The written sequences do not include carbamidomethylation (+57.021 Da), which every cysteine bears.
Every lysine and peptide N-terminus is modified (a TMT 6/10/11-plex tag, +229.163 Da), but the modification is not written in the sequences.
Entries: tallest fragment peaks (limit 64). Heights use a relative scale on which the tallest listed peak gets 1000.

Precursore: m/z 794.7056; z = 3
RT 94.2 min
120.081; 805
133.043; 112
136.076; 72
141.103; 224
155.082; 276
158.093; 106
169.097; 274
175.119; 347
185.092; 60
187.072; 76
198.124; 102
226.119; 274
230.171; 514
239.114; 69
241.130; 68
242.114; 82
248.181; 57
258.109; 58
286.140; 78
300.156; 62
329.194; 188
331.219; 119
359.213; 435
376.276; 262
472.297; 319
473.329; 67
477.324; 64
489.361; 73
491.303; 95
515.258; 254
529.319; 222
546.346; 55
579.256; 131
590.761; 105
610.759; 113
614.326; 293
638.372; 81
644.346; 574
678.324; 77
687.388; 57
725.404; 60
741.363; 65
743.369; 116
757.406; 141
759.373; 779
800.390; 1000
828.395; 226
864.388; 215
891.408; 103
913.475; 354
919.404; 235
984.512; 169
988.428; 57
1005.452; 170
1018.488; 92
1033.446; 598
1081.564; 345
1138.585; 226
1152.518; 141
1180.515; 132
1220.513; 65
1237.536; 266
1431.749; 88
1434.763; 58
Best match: ELGDDCNFGPALGEVGEAM(+15.99)R
Posterior probability: 99%
Close rivals: nothing close
Modifications: oxidation on M19 | Precursor error: +5.0 ppm | Intensity explained: 83% | Bond coverage: 13 of 19 | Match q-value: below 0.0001 | Source protein: Endophilin-A1 (Sh3gl2, Q62420) | Location: 103-122 | Species: Mus musculus
Assignments:
y8-CH4SO: 800.390
imm. F: 120.081
b5: 759.373
b7: 1033.446
b4: 644.346
cleaved tag: 230.171
b1: 359.213
y9-CH4SO: 913.475
y1: 175.119
y11-CH4SO: 1081.564
b2: 472.297
y6-CH4SO: 614.326
internal-GP: 155.082
internal-GPA: 226.119
internal-PA: 169.097
b9: 1237.536
y5-CH4SO: 515.258
b6: 919.404
y12-CH4SO: 1138.585
internal-PA-CO: 141.103
b3: 529.319
y8: 864.388
y3-CH4SO: 329.194
a7: 1005.452
y10-CH4SO: 984.512
a8: 1152.518
b8: 1180.515
y5: 579.256
a1: 331.219
y7-CH4SO: 743.369
imm. C(cam): 133.043
y1-NH3: 158.093
a6: 891.408
internal-LGD: 286.140
y6: 678.324
internal-GE: 187.072
b9-NH3: 1220.513
b5-H2O: 741.363
internal-LGE: 300.156
internal-GEA: 258.109

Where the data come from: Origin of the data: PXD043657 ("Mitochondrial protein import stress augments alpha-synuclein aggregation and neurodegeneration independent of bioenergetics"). The sample was taken from Mus musculus. Sample conditions: material: spinal cord, Triton X-100 insoluble fraction; extract: 0.5% Triton X-100 insoluble fraction. For digestion, trypsin was used. Mass spectrometer: Orbitrap Fusion Lumos.